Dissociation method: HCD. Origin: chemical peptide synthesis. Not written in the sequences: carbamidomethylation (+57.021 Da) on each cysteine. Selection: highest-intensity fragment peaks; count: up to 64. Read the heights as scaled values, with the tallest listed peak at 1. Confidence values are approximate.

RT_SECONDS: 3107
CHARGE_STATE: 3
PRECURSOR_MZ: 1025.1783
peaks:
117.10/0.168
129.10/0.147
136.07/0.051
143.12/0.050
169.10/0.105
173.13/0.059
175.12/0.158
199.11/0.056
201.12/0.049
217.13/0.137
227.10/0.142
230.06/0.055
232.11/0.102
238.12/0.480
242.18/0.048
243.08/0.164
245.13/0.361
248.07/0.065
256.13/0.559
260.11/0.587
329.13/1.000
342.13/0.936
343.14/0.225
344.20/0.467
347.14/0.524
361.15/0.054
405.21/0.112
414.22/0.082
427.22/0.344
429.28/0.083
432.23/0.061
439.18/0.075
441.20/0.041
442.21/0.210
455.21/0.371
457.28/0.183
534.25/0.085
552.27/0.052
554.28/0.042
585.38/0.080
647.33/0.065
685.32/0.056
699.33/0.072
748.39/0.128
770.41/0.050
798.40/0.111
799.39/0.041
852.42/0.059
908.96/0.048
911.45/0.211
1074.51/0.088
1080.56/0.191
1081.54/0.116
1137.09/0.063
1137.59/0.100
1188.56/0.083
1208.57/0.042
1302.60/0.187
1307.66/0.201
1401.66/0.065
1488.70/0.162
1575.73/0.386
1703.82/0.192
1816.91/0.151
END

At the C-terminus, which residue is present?
Arginine [R].

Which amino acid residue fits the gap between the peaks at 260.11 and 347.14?
Gap of 87.03 observed, consistent with residue mass 87.03 for serine (S).

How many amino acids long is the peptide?
26 residues.

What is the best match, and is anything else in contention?
VCSIPEDIPFVLKSSVNNYYTLETER, 99%

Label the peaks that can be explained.
y1+ = 175.12; y3+ = 405.21; y4+ = 534.25; y5+ = 647.33; y6+ = 748.39; y7+ = 911.45; y8+ = 1074.51; y9+ = 1188.56; y10+ = 1302.60; y11+ = 1401.66; y12+ = 1488.70; y13+ = 1575.73; y14+ = 1703.82; y14++ = 852.42; y15+ = 1816.91; y15++ = 908.96; y18++ = 1080.56; y19++ = 1137.09; y22++ = 1307.66; b2+ = 260.11; b3+ = 347.14; b3-H2O+ = 329.13; b4-H2O+ = 442.21; a2+ = 232.11; SI-CO internal = 173.13; PE-CO internal = 199.11; SI internal = 201.12; PF-CO internal = 217.13; PE internal = 227.10; CS-H2O internal = 230.06; LK internal = 242.18; PF internal = 245.13; CS internal = 248.07; PED internal = 342.13; PFV internal = 344.20; CSI internal = 361.15; SIPE internal = 427.22; IPED internal = 455.21; IPFV internal = 457.28; PEDIP internal = 552.27; PFVLK internal = 585.38; PEDIPF internal = 699.33; imm Y = 136.07; y19++ M+1 = 1137.59